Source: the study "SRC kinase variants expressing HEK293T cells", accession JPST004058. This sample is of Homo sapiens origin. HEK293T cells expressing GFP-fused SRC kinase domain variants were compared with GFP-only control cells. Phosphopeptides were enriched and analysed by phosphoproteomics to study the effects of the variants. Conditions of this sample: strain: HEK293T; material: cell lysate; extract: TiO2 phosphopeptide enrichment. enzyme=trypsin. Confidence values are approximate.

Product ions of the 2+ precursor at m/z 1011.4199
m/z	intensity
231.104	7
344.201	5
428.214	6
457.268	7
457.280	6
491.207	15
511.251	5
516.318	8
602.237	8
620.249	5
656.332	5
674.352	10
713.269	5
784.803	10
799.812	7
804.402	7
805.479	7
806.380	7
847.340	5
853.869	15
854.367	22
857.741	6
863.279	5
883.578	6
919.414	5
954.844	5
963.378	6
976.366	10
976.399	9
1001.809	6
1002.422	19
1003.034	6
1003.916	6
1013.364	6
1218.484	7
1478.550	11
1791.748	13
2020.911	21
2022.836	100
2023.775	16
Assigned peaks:
ion	m/z
y4	491.207
y5	620.249
y6	863.279
y7	976.366
y9	1218.484
y11	1478.550
y14	1791.748
b4	457.268
y5-H2O	602.237
p-H2O²⁺	1002.422
Best candidate: TEIISEMNQIY[+79.9663]EDNDK (confidence 99%)
Chemical formula: C81H129N20O36PS | Monoisotopic mass: 2020.8337 Da | Mass error: -4.2 ppm | Backbone bonds with an ion: 8 of 15 | Source protein: Shugoshin 2 (SGO2, Q562F6) | Position in protein: 914-929 | Organism: Homo sapiens | Precursor neutral mass: 2020.825 Da